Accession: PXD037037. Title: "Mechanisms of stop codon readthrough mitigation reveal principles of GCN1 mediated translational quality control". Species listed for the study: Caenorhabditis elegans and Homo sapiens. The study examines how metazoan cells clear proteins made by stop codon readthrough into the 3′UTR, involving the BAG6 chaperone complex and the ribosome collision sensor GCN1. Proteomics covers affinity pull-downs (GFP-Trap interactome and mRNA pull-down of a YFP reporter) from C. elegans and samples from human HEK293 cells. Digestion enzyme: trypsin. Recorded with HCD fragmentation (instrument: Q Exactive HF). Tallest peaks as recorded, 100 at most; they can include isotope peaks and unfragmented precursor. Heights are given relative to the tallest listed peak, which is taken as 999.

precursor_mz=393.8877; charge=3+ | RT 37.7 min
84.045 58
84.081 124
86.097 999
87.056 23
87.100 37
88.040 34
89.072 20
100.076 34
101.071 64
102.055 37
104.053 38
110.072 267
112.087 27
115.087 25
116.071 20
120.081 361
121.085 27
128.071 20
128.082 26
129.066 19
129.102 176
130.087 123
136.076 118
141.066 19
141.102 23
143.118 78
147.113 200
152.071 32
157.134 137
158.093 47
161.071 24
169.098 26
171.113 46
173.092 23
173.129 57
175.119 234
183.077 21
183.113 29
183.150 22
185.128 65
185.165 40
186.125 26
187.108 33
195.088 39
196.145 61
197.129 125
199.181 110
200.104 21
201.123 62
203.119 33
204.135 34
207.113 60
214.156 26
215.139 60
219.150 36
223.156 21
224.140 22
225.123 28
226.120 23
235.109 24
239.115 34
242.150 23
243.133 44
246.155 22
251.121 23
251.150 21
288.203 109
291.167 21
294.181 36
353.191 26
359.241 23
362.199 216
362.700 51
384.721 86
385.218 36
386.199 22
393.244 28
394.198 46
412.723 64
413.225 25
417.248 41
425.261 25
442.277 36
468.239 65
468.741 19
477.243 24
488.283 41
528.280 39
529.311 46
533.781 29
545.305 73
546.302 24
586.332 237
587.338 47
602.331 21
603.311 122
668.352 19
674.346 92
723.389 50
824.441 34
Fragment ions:
y1 +R: 175.119
y2 +L: 288.203
y4 +GP: 442.277
y5 +S: 529.311
y6 +G: 586.332
y7 +H: 723.389
y7++: 362.199
y8 +T: 824.441
y8++: 412.723
y9++ +E: 477.243
y10++ +I: 533.781
y1-NH3: 158.093
y7-H2O++: 353.191
y9-H2O++: 468.239
a2: 199.181
immonium E-H2O: 84.045
immonium L/I: 86.097
immonium E: 102.055
immonium H: 110.072
immonium R-NH3: 112.087
immonium L/I iso1: 87.100
y7++ iso1: 362.700
y8++ iso1: 413.225
y9-H2O++ iso1: 468.741
y6 iso1: 587.338
First choice: IIETHGSGPLR
P(correct): 0.99
Could also be: none
Modifications: none; Formula: C51H86N16O16; Calculated monoisotopic mass: 1178.6408 Da; Error: +0.4 ppm; Share of listed intensity explained: 43%; Cleavages seen: 9 of 10; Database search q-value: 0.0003; Taxon: Caenorhabditis elegans; Measured neutral mass: 1178.641 Da; Order not shown by the fragments: G8-P9